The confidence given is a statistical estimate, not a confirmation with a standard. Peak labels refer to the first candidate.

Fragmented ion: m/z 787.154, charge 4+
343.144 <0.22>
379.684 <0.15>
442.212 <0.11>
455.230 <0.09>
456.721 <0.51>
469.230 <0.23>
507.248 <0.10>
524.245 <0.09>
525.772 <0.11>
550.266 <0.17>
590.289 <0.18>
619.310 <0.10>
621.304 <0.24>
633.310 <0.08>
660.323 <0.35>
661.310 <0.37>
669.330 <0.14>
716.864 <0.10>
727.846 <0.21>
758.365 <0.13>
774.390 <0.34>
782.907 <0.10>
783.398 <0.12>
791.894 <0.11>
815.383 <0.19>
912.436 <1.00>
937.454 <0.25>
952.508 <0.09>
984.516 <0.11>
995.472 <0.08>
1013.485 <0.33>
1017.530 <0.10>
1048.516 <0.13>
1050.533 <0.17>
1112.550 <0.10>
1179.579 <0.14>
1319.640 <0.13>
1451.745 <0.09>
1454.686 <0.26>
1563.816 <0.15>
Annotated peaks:
343.144: internal-PNM
379.684: y6++
442.212: internal-PNMV
456.721: y8++
469.230: b8++
507.248: y9++
524.245: b5
525.772: b9++
550.266: y4
590.289: b10++
621.304: y5
633.310: a6
660.323: b12-H2O++
661.310: b6
669.330: b12++
716.864: b13-H2O++
727.846: y13++
758.365: y6
774.390: b7
791.894: y14++
815.383: y7
912.436: y8
937.454: b8
995.472: y9-H2O
1013.485: y9
1017.530: b18++
1050.533: b9
1112.550: y10
1179.579: b10
1319.640: b12-H2O
1454.686: y13
1563.816: b14
ID: ALSDHHIYLEGTLLKPNMVTPGHAC[Propionamide]TQK, probability 0.99
Calculated mass: 3144.5849 Da; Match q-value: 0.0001; Protein: Fructose-bisphosphate aldolase A (ALDOA, P04075); Protein's organism: Homo sapiens

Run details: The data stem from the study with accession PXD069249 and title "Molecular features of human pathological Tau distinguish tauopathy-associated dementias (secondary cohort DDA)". This sample is of Homo sapiens origin. Conditions of this sample: material: brain tissue, Brodmann area 39; extract: sarkosyl-insoluble fraction; clinical group: progressive supranuclear palsy. The protease used was trypsin. Setup: Q Exactive HF, HCD.